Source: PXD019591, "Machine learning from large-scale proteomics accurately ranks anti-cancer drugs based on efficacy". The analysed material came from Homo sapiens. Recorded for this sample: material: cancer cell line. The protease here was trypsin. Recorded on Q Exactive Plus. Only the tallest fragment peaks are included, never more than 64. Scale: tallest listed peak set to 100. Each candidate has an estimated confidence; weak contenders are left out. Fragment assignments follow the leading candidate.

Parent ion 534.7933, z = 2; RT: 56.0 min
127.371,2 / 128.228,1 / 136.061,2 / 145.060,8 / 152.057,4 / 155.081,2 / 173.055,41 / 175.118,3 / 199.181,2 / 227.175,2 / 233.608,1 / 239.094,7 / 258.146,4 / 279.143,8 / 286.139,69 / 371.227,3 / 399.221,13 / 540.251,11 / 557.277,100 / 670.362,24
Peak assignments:
  175.118 y1 +R
  557.277 y5
  279.143 y5++
  670.362 y6 +L
  173.055 b1 +[Carbamyl]-E
  286.139 b2 +L
  399.221 b3 +L
  540.251 y5-NH3
  145.060 a1
  258.146 a2
  371.227 a3
  155.081 int PG
  199.181 int LL-CO
  227.175 int LL
Best candidate: [Carbamyl]-ELLLPGNNR
Confidence in the match: probable
Formula: C45H77N15O15 | Theoretical neutral mass: 1067.5724 Da | Precursor mass error: -0.3 ppm | Share of listed intensity explained: 94% | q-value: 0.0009